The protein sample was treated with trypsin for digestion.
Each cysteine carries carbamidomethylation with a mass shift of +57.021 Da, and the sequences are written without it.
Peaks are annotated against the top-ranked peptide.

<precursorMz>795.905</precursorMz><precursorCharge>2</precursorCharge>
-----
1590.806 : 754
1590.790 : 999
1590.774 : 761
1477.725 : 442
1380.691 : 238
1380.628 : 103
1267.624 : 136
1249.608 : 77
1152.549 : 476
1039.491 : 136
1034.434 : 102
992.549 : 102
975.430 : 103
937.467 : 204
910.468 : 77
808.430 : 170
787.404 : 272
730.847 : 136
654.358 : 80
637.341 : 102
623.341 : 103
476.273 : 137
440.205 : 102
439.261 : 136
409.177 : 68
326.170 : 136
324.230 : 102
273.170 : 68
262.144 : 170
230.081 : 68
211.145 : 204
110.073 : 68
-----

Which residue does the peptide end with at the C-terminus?
Lysine, symbol K.

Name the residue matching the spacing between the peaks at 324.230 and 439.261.
The peaks are 115.031 apart, matching aspartate (D) with residue mass 115.027.

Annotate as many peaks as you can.
b2 211.15
int DN 230.08
y2 262.14
b3 324.23
int PLD 326.17
b4 439.26
y4 476.27
y5 623.34
b6 654.36
y13-NH3++ 730.85
precursor-NH3++ 787.40
y7 808.43
y8 937.47
y10 1152.55
y12 1380.69
y13 1477.73
precursor 1590.81

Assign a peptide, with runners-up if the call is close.
  LPLDNTEGQFTLDK (confidence 99%)

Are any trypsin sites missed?
The peptide contains none.